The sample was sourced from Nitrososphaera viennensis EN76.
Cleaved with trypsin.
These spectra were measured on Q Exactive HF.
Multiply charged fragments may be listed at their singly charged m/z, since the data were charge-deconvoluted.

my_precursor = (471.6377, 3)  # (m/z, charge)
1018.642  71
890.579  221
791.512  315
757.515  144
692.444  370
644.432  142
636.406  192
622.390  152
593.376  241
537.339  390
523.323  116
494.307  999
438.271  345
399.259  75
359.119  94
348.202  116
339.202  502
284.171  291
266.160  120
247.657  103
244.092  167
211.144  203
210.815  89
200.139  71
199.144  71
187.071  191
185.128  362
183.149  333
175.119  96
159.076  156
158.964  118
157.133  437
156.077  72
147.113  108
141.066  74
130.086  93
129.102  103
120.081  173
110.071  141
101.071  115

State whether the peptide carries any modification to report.
No modification to report.

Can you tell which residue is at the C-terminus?
Lysine [K].

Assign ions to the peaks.
y1 +K (147.113) | y2 +H (284.171) | y4 +PI (494.307) | y4++ (247.657) | y5 +V (593.376) | y6 +V (692.444) | y7 +V (791.512) | y8 +V (890.579) | y9 +Q (1018.642) | b2 +IA (185.128) | b5 +PIQ (523.323) | b6 +V (622.390) | y1-H2O (129.102) | y1-NH3 (130.086) | y2-H2O (266.160) | a2 (157.133) | internal PI-CO (183.149) | internal VV (199.144) | internal PI (211.144) | internal PIQ (339.202) | internal PIH (348.202) | internal PIQV (438.271) | internal PIQVV (537.339) | internal PIQVVV (636.406) | imm(Q) (101.071) | imm(H) (110.071)

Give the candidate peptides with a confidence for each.
* IAPIQVVVVPIHK [0.99]

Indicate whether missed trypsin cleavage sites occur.
No missed sites.